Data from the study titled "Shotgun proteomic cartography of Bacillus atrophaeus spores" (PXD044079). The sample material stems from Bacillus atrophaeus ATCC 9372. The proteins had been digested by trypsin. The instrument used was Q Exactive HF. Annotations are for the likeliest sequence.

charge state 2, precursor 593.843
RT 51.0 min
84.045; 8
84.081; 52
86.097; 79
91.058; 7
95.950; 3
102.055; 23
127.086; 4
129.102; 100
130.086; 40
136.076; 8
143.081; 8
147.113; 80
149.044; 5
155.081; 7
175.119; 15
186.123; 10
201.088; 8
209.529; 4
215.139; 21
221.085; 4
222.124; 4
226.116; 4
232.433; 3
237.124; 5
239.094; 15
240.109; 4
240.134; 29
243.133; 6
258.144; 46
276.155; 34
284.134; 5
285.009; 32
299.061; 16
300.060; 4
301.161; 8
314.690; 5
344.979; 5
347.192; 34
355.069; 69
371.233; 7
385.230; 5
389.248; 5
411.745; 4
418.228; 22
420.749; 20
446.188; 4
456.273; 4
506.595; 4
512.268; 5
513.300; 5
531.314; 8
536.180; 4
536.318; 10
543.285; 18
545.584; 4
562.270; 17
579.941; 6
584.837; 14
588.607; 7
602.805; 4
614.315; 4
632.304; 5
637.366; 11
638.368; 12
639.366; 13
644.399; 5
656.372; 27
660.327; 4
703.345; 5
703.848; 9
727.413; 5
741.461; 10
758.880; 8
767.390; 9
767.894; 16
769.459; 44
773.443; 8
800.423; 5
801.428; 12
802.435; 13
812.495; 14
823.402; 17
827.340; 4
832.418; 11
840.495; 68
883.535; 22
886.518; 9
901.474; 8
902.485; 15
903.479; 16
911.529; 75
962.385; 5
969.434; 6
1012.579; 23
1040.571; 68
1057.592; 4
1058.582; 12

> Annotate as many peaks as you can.
y1 147.11, y2 276.16, y3 347.19, y4 418.23, y5 531.31, y6 644.40, y7 773.44, y8 886.52, b3 301.16, b5 543.29, b6 656.37, b7 769.46, b7²⁺ 385.23, b8 840.50, b8²⁺ 420.75, b9 911.53, b9²⁺ 456.27, b10 1040.57, y1-H2O 129.10, y1-NH3 130.09, y2-H2O 258.14, y5-H2O 513.30, b3-NH3 284.13, b6-H2O 638.37, b8-H2O²⁺ 411.75, b10-NH3²⁺ 512.27, a7 741.46, a8 812.50, a9 883.54, a10 1012.58, prec-H2O²⁺ 584.84, internal AA 143.08, internal AE 201.09, internal LE-CO 215.14, internal LE 243.13, Imm-E-H2O 84.05, Imm-K-NH3 84.08, Imm-L/I 86.10, Imm-E 102.06

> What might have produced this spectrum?
SGRLEILAAEK
How sure: very high

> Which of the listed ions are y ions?
y1, y2, y3, y4, y5, y6, y7 and y8.

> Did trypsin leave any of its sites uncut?
1 missed, following R3.